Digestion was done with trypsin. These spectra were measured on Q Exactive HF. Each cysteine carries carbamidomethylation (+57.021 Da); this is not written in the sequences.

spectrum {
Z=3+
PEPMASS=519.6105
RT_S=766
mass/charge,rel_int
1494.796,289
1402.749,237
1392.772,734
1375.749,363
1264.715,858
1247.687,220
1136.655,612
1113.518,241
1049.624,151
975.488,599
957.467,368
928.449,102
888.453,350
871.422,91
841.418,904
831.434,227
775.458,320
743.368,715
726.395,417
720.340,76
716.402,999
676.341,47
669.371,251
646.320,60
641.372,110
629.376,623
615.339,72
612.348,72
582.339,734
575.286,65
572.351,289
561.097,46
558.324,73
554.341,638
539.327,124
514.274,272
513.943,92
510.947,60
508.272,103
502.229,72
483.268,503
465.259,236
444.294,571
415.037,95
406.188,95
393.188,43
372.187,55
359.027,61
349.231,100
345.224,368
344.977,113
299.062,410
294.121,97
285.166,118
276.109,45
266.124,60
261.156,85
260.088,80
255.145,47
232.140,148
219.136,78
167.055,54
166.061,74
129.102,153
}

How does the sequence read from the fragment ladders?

Precursor record: m/z 519.6105 | charge 3+ | neutral mass 1555.810 Da.

y ladder (C-terminus first), start = water + proton (19.018):
y2 232.140: +213.122 = a gap, perhaps G + R, or N + V
y3 345.224: +113.084 = L/I
y4 444.294: +99.070 = V
y5 572.351: +128.057 = Q
y6 629.376: +57.025 = G
y7 716.402: +87.026 = S
y8 831.434: +115.032 = D
y9 888.453: +57.019 = G
y10 975.488: +87.035 = S
From: last y ion; to: whole peptide (MH+); difference: 581.33 = an unresolved gap

Take a proton (1.007) as the start and read the b series from the N-terminus:
b2 285.166: +284.159 = a gap, perhaps Q + R
b4 483.268: +198.102 = a gap, perhaps P + T
b5 582.339: +99.071 = V
b6 669.371: +87.032 = S
b7 726.395: +57.024 = G
b8 841.418: +115.023 = D
b9 928.449: +87.031 = S
b11 1113.518: +185.069 = a gap, perhaps A + N, or G + Q

Result: (284.159 Da)(198.102 Da)VSGDSGQVL(213.122 Da), incomplete where a mass is shown. Mass does not tell L from I, so L stands for either.

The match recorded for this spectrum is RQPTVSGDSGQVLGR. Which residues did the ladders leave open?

284.159: RQ, 284.160 by calculation
198.102: PT, 198.100 by calculation
213.122: GR, 213.123 by calculation
Peptide mass: 1555.807 Da (calculated).

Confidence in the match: very strong
Fragment ions:
y7 716.402
b8 841.418
b5 582.339
a5 554.341
y6 629.376
y10 975.488
y4 444.294
b4 483.268
b7 726.395
y3 345.224
y10-H2O 957.467
y9 888.453
y5 572.351
b6 669.371
b11 1113.518
b4-H2O 465.259
y8 831.434
y2 232.140
b2 285.166
a6 641.372
b9 928.449
y9-NH3 871.422
int. SGD 260.088
y6-NH3 612.348
int. SGQV 372.187